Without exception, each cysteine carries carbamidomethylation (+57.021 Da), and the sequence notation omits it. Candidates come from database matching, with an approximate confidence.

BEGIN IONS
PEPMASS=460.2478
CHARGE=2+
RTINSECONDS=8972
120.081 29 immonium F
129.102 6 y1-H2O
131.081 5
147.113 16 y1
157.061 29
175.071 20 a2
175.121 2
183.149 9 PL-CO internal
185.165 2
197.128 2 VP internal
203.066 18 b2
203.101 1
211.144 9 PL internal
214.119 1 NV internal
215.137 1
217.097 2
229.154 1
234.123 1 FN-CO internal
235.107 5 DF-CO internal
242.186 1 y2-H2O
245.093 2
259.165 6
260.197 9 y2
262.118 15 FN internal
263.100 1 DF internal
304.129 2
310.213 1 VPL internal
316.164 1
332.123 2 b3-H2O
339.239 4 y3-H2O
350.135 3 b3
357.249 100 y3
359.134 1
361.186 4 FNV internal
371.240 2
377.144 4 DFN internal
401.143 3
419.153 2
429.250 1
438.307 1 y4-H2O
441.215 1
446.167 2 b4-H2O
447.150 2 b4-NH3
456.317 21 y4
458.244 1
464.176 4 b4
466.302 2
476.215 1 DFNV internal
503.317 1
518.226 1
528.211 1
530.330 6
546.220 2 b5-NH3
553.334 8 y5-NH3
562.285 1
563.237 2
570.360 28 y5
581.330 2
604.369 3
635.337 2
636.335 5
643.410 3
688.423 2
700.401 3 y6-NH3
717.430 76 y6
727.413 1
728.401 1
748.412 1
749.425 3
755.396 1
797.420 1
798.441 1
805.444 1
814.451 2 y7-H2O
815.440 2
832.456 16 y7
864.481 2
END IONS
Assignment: SDFNVPLK (0.99)
Modified residues: none
Molecular formula: C42H66N10O13
Monoisotopic mass: 918.4811 Da
Mass error: -0.0 ppm
Explained intensity: 79%
Bonds covered: 7 of 7
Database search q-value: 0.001
Taxon: Schaalia odontolytica
Observed mass: 918.481 Da

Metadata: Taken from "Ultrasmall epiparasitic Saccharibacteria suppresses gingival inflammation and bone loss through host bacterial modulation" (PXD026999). The material is from Schaalia odontolytica. Recorded for this sample: material: cell wall; medium: brain heart infusion (BHI) broth; time: 24 h growth; extract: mutanolysin-released cell wall proteins. The protein sample was treated with trypsin for digestion. Run on Orbitrap Fusion.